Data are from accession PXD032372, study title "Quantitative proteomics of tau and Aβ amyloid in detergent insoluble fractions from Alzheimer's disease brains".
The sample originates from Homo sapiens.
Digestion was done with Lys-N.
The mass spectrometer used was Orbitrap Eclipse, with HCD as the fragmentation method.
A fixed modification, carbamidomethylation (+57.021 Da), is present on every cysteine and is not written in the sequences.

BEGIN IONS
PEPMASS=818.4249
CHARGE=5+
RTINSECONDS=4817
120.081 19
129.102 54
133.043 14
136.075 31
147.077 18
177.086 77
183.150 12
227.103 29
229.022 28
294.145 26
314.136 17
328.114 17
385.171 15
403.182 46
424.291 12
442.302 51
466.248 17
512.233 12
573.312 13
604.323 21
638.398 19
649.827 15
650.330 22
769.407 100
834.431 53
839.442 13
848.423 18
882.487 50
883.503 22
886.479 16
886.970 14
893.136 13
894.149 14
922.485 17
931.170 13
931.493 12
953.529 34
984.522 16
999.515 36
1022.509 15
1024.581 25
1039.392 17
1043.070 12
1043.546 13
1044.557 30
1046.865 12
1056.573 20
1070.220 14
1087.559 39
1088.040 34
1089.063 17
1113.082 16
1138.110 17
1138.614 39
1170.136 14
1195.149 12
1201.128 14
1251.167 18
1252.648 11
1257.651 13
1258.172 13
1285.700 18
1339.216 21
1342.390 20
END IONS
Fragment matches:
ion	m/z
y2 +SA	177.086
y4 +PE	403.182
y19^2	1087.559
y21^2 +NI	1201.128
y22^2 +L	1257.651
y23^2 +Y	1339.216
y23^3	893.136
b4	442.302
b7 +PDD	769.407
b8 +I	882.487
b9 +A	953.529
b10 +A	1024.581
b11 +N	1138.614
b12^2 +C	649.827
b28^3	1056.573
y4-H2O	385.171
b4-H2O	424.291
int(PE)	227.103
int(PES)	314.136
int(PDD)	328.114
int(PDDIA)	512.233
imm C(cam)	133.043
imm Y	136.075
b12^2 isotope	650.330
Peptide call: KLTVPDDIAANCIYLNIPNKGHVLLHRTPEEYPESA
Confidence: probable, 90%
PTMs: only the fixed ones
Formula: C182H287N49O56S
Calculated monoisotopic mass: 4087.0837 Da
Precursor mass error: +1.1 ppm
Cleavages seen: 14 of 35
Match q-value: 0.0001
From protein: N(G),N(G)-dimethylarginine dimethylaminohydrolase 1 (DDAH1, O94760)
Neutral mass: 4087.088 Da
Order not fixed by the main ion series: K1-V4, P5-D7, N16-I17, P18-T28, P29-Y32, P33-E34, S35-A36